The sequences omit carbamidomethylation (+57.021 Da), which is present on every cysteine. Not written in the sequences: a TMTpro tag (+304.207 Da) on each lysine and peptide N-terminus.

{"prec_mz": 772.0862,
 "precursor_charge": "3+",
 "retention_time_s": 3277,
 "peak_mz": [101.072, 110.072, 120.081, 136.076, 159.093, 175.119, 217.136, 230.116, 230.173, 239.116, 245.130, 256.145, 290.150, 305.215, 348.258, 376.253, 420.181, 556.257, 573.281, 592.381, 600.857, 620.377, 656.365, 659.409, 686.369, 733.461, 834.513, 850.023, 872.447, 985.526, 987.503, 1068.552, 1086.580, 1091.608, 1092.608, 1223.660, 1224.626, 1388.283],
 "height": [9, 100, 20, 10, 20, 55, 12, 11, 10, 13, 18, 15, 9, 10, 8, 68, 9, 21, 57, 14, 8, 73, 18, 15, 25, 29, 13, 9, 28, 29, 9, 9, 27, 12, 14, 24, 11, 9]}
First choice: APFITQEHTLWLPWDR
Chance of being right: 0.99
Share of listed intensity explained: 88%; Source protein: Teneurin-4 (Tenm4, Q3UHK6); Protein positions: 979-994; Taxon: Mus musculus; Observed mass: 2313.237 Da; Residues whose order the peaks leave open: P2-F3, Q6-E7, P13-W14
Labelled peaks:
  101.072 immonium Q
  110.072 immonium H
  120.081 immonium F
  159.093 immonium W
  175.119 y1
  217.136 int(PF-CO)
  230.116 int(TQ)
  239.116 int(HT)
  245.130 int(PF)
  290.150 y2
  305.215 intact tag
  348.258 a1
  376.253 b1
  556.257 y4-NH3
  573.281 y4
  592.381 a3
  620.377 b3
  656.365 b9-H2O^2
  686.369 y5
  733.461 b4
  834.513 b5
  872.447 y6
  985.526 y7
  1068.552 y8-H2O
  1086.580 y8
  1091.608 b7
  1092.608 b7 M+1
  1223.660 y9

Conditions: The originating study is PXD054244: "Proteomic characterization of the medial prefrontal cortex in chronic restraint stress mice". Sample origin: Mus musculus. The sample: material: medial prefrontal cortex. The digestion used trypsin. The instrument in this experiment was Orbitrap Fusion Lumos.